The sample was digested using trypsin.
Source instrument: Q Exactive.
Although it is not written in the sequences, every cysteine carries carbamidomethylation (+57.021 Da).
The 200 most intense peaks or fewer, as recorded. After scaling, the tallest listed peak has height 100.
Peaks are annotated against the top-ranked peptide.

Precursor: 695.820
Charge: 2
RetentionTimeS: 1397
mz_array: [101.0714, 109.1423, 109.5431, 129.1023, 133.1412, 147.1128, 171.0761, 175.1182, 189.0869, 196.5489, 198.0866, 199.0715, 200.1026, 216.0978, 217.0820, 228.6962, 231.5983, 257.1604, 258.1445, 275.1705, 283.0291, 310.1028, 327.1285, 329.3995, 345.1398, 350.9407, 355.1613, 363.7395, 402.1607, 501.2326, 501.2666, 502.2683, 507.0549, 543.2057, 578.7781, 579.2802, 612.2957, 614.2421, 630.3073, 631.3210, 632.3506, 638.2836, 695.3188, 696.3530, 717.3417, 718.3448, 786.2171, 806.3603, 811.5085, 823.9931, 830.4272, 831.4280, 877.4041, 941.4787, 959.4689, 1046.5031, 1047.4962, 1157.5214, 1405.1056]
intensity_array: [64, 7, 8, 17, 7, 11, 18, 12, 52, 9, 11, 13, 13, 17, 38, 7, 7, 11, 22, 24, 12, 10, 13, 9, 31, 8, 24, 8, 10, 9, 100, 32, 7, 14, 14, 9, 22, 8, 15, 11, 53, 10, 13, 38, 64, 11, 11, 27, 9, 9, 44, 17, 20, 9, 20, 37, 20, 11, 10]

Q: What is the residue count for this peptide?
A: Peptide length = 12 residues.

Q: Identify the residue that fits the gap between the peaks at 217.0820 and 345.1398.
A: Peak-to-peak difference 128.0578; matches glutamine (Q), residue mass 128.0586.

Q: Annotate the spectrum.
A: 101.0714 -> Imm-Q, 129.1023 -> y(1)-18, 147.1128 -> y(1), 189.0869 -> a(2), 198.0866 -> QS-18 internal, 199.0715 -> b(2)-18, 216.0978 -> QS internal, 217.0820 -> b(2), 257.1604 -> y(2)-18, 258.1445 -> y(2)-17, 275.1705 -> y(2), 327.1285 -> b(3)-18, 345.1398 -> b(3), 355.1613 -> PEQ internal, 501.2666 -> y(4), 502.2683 -> y(4) M+1, 543.2057 -> b(5)-18, 578.7781 -> y(10)-18^2+, 579.2802 -> y(10)-18^2+ M+1, 612.2957 -> y(5)-18, 630.3073 -> y(5), 717.3417 -> y(6), 718.3448 -> y(6) M+1, 830.4272 -> y(7), 831.4280 -> y(7) M+1, 959.4689 -> y(8), 1046.5031 -> y(9), 1157.5214 -> y(10)-17

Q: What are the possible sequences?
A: SEQSELSEPEQK [0.99]

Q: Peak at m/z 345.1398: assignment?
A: The peak at m/z 345.1398 belongs to b(3), i.e. the first 3 residues (SEQ), charge 1+.

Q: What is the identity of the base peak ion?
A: You are looking at y(4) at m/z 501.2666, which corresponds to the last 4 residues (PEQK), charge 1+.